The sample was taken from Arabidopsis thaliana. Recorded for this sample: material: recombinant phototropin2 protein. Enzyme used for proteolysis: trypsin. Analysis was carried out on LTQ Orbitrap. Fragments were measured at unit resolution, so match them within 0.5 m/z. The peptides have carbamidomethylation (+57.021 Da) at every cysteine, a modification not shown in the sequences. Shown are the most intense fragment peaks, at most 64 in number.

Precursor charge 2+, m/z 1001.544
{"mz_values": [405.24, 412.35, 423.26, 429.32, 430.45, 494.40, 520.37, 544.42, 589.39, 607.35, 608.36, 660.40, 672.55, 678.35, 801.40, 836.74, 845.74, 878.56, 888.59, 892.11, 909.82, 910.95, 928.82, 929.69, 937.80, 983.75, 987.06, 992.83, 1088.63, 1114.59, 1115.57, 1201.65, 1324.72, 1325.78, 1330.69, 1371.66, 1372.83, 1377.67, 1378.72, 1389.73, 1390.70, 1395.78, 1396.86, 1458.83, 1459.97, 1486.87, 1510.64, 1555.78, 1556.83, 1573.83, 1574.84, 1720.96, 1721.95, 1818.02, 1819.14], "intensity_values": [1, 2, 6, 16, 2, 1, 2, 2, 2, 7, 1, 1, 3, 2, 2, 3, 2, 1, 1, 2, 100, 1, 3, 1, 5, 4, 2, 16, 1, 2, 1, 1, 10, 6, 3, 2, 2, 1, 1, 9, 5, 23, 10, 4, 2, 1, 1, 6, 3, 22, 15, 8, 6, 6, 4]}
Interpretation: SPPPLDAPLSIIEKDPNAK, 99%
Formula: C90H148N22O29; Calculated monoisotopic mass: 2001.0783 Da; Bonds covered: 9 of 18; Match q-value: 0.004; Source protein: Phototropin-2 (PHOT2, P93025); Protein positions: 876-894; Protein's organism: Arabidopsis thaliana; Measured neutral mass: 2001.073 Da
Labelled peaks: y4 429.32, y4+i 430.45, y5 544.42, b6-H2O 589.39, b6 607.35, b6+i 608.36, y6 672.55, b7 678.35, y7 801.40, y17^2 909.82, precursor-H2O^2 992.83, b11 1088.63, b12 1201.65, y12 1324.72, y12+i 1325.78, b13 1330.69, y13 1395.78, y13+i 1396.86, b14 1458.83, b14+i 1459.97, b15-H2O 1555.78, b15 1573.83, b15+i 1574.84, y16 1720.96, y16+i 1721.95, y17 1818.02, y17+i 1819.14